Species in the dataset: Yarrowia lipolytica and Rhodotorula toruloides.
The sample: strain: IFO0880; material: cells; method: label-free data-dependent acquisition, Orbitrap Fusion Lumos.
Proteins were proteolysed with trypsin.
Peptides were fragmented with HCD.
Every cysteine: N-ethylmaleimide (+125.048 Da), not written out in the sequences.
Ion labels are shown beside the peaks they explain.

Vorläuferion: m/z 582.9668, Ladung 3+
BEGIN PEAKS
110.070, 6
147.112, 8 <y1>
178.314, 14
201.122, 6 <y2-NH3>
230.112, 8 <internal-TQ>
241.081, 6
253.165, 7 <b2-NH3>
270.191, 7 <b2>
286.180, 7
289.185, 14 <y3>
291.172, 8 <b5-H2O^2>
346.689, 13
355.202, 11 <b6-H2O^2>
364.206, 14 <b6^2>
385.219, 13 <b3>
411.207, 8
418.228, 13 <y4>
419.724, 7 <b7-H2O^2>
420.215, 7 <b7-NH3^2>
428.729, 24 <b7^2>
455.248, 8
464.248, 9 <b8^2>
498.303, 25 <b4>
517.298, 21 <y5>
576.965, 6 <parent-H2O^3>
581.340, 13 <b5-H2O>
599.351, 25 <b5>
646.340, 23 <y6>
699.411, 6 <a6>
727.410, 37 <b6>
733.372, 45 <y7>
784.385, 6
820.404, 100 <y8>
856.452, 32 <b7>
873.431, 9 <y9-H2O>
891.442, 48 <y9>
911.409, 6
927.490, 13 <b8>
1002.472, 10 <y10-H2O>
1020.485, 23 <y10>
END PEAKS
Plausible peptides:
1. LRDLTQEASSEVEAAK | 99%
Calculated monoisotopic mass: 1745.8796 Da
Precursor mass error: -0.6 ppm
Explained intensity: 89%
Backbone bonds with an ion: 13 of 15
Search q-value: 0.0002
Order not fixed by the main ion series: L1-R2